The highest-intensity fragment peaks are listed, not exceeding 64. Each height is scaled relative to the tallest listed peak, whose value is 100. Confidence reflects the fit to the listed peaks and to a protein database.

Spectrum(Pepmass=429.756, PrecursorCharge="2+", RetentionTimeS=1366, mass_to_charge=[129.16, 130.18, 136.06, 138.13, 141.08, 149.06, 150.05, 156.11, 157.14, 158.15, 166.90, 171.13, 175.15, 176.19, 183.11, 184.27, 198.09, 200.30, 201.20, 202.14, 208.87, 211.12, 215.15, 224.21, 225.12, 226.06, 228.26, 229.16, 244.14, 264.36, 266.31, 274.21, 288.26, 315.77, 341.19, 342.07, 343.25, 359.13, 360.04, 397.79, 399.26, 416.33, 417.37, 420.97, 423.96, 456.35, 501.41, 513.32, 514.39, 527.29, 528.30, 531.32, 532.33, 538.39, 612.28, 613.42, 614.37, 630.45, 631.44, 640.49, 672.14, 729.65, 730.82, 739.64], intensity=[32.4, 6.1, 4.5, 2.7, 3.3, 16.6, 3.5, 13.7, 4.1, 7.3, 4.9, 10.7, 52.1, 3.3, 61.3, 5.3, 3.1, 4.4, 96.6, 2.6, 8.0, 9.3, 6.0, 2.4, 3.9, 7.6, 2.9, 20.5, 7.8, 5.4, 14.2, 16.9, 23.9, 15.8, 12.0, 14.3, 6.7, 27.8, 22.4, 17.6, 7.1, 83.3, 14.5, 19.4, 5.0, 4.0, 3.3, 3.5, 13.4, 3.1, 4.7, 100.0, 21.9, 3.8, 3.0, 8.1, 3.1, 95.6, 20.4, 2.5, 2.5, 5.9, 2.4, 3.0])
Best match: EVVDKLR - 99%
Formula: C37H67N11O12
Matched intensity: 62%
Backbone bonds with an ion: 5 of 6
Species: Mycolicibacterium smegmatis
Order not fixed by the main ion series: E1-V2
Fragment annotation: 531.32 -> y4; 201.20 -> a2; 630.45 -> y5; 416.33 -> y3; 175.15 -> y1; 288.26 -> y2; 532.33 -> y4+i; 229.16 -> b2; 631.44 -> y5+i; 420.97 -> precursor-H2O²⁺; 315.77 -> y5²⁺; 417.37 -> y3+i; 266.31 -> y4²⁺; 514.39 -> y4-NH3; 211.12 -> b2-H2O; 613.42 -> y5-NH3; 158.15 -> y1-NH3; 399.26 -> y3-NH3; 513.32 -> y4-H2O; 614.37 -> y5-NH3+i

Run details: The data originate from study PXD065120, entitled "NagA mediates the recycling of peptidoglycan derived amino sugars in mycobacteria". The sample material stems from Mycolicibacterium smegmatis. Experimental condition: material: whole cells; medium: Middlebrook 7H9; time: mid-exponential phase (OD600 0.8); genotype: wild type. Enzymatic digestion was performed using trypsin. Data were collected on Orbitrap Fusion. Expect fragment mass errors of up to 0.5 m/z.